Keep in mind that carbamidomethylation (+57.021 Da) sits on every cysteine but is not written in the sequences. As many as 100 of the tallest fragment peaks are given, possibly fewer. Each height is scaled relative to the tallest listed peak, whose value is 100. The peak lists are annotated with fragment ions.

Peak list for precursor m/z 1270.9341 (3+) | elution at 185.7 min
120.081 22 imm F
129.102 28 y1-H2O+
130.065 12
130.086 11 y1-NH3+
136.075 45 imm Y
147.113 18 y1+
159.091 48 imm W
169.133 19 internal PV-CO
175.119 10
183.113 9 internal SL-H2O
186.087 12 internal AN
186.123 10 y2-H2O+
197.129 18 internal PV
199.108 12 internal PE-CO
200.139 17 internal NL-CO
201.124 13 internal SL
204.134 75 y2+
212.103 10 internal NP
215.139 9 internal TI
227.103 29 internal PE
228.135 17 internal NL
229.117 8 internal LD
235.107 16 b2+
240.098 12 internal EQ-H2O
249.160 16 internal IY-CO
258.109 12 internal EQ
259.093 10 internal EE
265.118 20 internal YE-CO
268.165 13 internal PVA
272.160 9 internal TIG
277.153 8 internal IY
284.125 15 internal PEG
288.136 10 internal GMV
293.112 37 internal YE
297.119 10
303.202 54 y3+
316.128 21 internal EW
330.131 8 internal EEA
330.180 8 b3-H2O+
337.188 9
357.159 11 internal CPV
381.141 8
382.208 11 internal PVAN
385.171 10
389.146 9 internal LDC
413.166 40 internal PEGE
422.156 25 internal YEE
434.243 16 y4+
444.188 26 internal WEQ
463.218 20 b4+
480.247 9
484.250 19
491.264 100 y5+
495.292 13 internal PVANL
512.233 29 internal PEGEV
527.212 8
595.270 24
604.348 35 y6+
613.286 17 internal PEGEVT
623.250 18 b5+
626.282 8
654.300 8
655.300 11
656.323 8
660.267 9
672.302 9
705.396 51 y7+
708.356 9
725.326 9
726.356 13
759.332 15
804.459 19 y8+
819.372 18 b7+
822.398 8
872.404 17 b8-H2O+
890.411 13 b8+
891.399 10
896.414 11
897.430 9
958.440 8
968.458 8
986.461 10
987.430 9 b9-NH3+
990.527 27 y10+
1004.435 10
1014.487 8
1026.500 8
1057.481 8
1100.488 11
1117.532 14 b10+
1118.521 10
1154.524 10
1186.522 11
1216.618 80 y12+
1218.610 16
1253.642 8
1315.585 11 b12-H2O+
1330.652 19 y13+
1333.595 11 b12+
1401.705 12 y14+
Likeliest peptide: FSLDCPVANLSEWEQVIYEEANPEGEVTIGMVGK
Reliability: very high, 99%
Modified residues: only the fixed ones
Formula: C168H256N40O57S2
Precursor neutral mass: 3809.780 Da

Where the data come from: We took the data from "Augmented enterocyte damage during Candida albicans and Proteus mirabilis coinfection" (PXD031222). Species listed for the study: Candida albicans and Proteus mirabilis HI4320. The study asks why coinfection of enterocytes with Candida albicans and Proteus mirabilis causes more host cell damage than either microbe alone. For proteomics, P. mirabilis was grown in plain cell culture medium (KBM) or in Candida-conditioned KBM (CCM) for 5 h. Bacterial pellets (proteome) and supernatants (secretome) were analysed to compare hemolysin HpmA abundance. The sample: strain: HI4320; medium: KBM cell culture medium; treatment: none (unconditioned medium); time: 5 h. Proteins were digested with trypsin. Spectrometer: Q Exactive HF.